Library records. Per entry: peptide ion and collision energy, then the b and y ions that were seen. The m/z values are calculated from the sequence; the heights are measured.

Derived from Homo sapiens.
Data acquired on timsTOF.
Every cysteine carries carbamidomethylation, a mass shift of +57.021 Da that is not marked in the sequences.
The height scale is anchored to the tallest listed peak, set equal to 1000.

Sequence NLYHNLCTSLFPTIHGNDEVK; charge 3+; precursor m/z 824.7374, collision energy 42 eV
228.134 ... 218 "b2", 246.181 ... 482 "y2", 375.224 ... 205 "y3", 391.198 ... 304 "b3", 399.691 ... 336 "y7^2", 458.211 ... 759 "b7^2", 490.251 ... 273 "y4", 506.757 ... 409 "y9^2",
508.735 ... 373 "b8^2", 528.257 ... 418 "b4", 552.251 ... 518 "b9^2", 555.283 ... 1000 "y10^2", 604.294 ... 168 "y5", 608.793 ... 323 "b10^2", 628.817 ... 414 "y11^2", 642.299 ... 223 "b5",
661.315 ... 414 "y6", 682.327 ... 504 "b11^2", 728.875 ... 309 "y13^2", 755.383 ... 418 "b6", 798.374 ... 418 "y7", 837.919 ... 436 "b14^2", 906.448 ... 232 "b15^2", 911.458 ... 227 "y8",
915.414 ... 200 "b7", 1012.506 ... 286 "y9", 1016.462 ... 277 "b8", 1041.507 ... 259 "y18^2", 1103.494 ... 214 "b9", 1109.559 ... 723 "y10", 1114.016 ... 268 "b19^2", 1123.039 ... 177 "y19^2",
1216.578 ... 359 "b10", 1256.627 ... 282 "y11", 1363.646 ... 150 "b11"

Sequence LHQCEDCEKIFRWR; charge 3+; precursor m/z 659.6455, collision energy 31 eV
251.150 ... 915 "b2", 379.209 ... 746 "b3", 655.327 ... 1000 "y9^2", 657.284 ... 534 "b10^2", 799.864 ... 695 "y11^2", 863.893 ... 898 "y12^2"

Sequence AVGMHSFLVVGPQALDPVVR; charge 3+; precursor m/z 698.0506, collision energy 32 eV
422.213 ... 417 "b8^2", 470.309 ... 775 "y4", 497.788 ... 753 "y9^2", 526.298 ... 434 "y10^2", 575.833 ... 396 "y11^2", 583.266 ... 148 "b6", 585.336 ... 1000 "y5", 625.367 ... 231 "y12^2",
662.348 ... 709 "b13^2", 697.866 ... 450 "b14^2", 698.420 ... 346 "y6", 730.334 ... 291 "b7", 769.457 ... 385 "y7", 843.418 ... 396 "b8", 897.515 ... 610 "y8", 942.487 ... 720 "b9",
994.568 ... 132 "y9", 1041.555 ... 247 "b10", 1051.589 ... 154 "y10", 1098.576 ... 214 "b11", 1150.658 ... 264 "y11"

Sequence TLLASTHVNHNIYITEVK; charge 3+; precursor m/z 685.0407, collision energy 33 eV
215.139 ... 375 "b2", 246.181 ... 508 "y2", 399.260 ... 500 "b4", 476.271 ... 858 "y4", 537.788 ... 400 "b10^2", 558.806 ... 1000 "y9^2", 587.340 ... 200 "b6", 589.356 ... 592 "y5",
651.352 ... 417 "b12^2", 724.399 ... 175 "b7", 733.891 ... 1000 "y12^2", 752.419 ... 167 "y6", 784.415 ... 317 "y13^2", 789.425 ... 675 "b14^2", 823.467 ... 442 "b8", 827.931 ... 458 "y14^2",
839.949 ... 783 "b15^2", 863.450 ... 583 "y15^2", 865.503 ... 450 "y7", 904.471 ... 817 "b16^2", 919.992 ... 767 "y16^2", 979.546 ... 825 "y8"

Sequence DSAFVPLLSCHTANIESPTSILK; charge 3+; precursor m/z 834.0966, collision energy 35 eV
421.172 ... 581 "b4", 520.240 ... 200 "b5", 658.413 ... 314 "y6", 745.445 ... 562 "y7", 829.414 ... 781 "y15^2", 885.956 ... 1000 "y16^2", 987.572 ... 86 "y9", 991.025 ... 686 "y18^2",
1040.559 ... 533 "y19^2", 1149.612 ... 800 "y21^2", 1193.128 ... 581 "y22^2"